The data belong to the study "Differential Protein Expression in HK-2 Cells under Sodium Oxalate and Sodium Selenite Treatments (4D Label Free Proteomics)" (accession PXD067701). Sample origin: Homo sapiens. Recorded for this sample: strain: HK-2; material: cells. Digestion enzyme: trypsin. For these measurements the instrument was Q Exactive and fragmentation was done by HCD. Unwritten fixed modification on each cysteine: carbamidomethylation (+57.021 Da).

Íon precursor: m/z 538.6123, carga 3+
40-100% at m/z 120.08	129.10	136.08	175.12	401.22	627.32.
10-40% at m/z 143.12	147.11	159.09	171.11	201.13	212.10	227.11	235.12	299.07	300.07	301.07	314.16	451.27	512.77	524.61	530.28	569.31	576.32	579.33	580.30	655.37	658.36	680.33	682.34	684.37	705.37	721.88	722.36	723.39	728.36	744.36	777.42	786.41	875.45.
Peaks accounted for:
| m/z | ion |
|---|---|
| 175.12 | y1 |
| 401.22 | y3 |
| 627.32 | y5 |
| 314.16 | y5^2 |
| 728.36 | y6 |
| 235.12 | b2 |
| 576.32 | b5 |
| 723.39 | b6 |
| 705.37 | b6-18 |
| 227.11 | int PE |
| 120.08 | imm(F) |
| 136.08 | imm(Y) |
Putative peptide: HPVEIFYTPEPER (99%)
Modified residues: none
Elemental formula: C75H108N18O22
Monoisotopic mass: 1612.7886 Da
Precursor mass error: +16.4 ppm
Explained intensity: 47%
Bond coverage: 7 of 12
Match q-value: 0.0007
Protein match: ATP-dependent RNA helicase DHX15 (DHX15, O43143)
Species: Homo sapiens
Specificity: one end was not made by the enzyme